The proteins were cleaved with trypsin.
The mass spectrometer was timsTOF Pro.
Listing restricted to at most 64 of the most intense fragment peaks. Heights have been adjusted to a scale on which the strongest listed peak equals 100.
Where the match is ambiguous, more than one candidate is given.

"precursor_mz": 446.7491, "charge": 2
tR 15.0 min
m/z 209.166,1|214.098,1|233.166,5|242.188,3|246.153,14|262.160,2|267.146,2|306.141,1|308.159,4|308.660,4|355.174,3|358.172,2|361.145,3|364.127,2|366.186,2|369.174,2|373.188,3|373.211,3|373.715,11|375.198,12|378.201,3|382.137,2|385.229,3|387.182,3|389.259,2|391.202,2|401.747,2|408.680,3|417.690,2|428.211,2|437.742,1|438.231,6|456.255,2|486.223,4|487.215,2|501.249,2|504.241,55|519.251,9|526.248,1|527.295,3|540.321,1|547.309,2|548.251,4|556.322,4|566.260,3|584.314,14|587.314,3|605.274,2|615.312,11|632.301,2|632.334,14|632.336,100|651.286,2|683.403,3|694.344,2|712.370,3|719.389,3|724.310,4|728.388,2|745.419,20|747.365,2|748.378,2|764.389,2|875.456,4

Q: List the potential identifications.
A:
#1 FLKEEAR (99%)

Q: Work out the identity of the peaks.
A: a2 at 233.17; int(LK) at 242.19; y2 at 246.15; y5-NH3(2+) at 308.16; y3-NH3 at 358.17; y6(2+) at 373.21; y3 at 375.20; p-H2O(2+) at 437.74; p-NH3(2+) at 438.23; y4-NH3 at 487.22; y4 at 504.24; y5-NH3 at 615.31; y5 at 632.34; y6-NH3 at 728.39; y6 at 745.42

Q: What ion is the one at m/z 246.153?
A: The m/z 246.153 peak is y2, meaning the last 2 residues (AR), charge 1+.

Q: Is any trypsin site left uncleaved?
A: The count is 1, after K3.

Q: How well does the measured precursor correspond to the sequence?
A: The m/z calculates to 446.7480, so the error is +2.5 ppm.